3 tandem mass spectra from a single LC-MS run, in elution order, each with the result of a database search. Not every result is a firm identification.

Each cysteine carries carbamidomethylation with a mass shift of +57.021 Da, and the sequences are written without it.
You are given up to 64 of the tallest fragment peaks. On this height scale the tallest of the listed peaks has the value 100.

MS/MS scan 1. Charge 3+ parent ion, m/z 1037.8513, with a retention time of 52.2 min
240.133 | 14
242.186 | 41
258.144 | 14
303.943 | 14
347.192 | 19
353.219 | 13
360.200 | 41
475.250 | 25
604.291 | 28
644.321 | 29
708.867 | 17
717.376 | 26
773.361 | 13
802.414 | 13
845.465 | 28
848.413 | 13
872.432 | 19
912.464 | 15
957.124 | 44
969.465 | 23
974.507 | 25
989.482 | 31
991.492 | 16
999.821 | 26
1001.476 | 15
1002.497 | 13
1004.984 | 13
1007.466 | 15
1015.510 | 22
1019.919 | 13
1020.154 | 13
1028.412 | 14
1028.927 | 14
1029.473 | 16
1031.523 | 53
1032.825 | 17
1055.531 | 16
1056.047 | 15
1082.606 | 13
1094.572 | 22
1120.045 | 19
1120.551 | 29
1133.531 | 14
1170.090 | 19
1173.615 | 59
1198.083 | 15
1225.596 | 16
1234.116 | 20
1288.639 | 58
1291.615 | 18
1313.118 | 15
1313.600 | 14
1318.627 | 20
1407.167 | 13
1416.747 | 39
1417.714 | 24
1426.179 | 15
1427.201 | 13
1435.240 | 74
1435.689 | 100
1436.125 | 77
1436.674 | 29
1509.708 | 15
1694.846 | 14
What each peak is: no ion series assigned
Match: not identified

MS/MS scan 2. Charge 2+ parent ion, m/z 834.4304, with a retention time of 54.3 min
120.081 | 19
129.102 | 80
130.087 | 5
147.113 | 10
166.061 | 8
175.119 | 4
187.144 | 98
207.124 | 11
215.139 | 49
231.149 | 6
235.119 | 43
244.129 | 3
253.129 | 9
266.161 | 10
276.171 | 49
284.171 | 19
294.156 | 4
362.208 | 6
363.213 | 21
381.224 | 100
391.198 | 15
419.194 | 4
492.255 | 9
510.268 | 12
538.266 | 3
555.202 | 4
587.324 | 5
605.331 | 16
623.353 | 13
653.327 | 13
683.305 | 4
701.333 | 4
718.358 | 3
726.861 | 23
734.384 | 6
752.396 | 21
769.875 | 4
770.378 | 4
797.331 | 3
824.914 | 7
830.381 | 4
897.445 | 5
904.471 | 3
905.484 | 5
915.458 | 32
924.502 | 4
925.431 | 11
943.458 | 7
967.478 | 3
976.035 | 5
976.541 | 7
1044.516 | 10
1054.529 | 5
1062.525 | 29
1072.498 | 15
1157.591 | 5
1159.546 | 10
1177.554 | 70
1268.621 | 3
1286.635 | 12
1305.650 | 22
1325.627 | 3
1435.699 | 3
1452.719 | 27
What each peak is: no ion series assigned
Match: unassigned
Part of the spectrum fits: TIFKDFYELEPHK, 2+, precursor 833.93. Ions: y1 147.113, b2 215.139, y2 284.171, b3 362.208, y3 381.224, y4 510.268, b5 605.331, y5 623.353, b6 752.396, b7 915.458, y8 1062.525, b9 1157.591, y9 1177.554, b10 1286.635, y10 1305.650, y11 1452.719

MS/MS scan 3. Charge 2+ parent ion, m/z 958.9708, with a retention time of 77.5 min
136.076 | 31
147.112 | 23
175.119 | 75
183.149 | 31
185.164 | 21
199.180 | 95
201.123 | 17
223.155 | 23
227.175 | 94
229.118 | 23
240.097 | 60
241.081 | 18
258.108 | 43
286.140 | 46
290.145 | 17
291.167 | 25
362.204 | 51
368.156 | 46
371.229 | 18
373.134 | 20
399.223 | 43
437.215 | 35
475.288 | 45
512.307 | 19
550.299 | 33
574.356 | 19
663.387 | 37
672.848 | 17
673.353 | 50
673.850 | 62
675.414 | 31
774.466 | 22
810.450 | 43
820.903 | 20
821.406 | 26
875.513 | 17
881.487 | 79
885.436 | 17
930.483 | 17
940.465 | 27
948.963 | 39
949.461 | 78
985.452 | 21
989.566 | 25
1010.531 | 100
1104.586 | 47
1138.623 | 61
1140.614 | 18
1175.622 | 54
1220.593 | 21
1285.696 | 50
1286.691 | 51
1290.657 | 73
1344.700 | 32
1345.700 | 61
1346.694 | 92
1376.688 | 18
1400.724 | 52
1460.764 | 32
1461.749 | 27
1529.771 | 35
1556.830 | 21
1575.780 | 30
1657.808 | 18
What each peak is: no ion series assigned
Match: unknown
Part of the spectrum fits: EQQEDFKEAFLLFDR, 2+, precursor 957.97. Ions: y1 175.119, b2 258.108, y2 290.145, y3 437.215, y4 550.299, y5 663.387, y6 810.450, y7 881.487, y8 1010.531, y9 1138.623, y10 1285.696, y11 1400.724, y12 1529.771

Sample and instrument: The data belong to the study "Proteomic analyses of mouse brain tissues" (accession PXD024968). This sample is of Mus musculus origin. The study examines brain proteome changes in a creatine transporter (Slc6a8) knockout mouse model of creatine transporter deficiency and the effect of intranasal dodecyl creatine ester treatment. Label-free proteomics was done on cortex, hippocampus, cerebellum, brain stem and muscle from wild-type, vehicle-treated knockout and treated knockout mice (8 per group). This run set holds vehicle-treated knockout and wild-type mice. Tissue proteins run briefly into an SDS-PAGE gel, single band excised, trypsin digested; label-free shotgun LC-MS/MS on a Q Exactive HF; Mascot search against mouse SwissProt. Peptides were generated by digestion with trypsin. Run on Q Exactive HF, fragmented with HCD.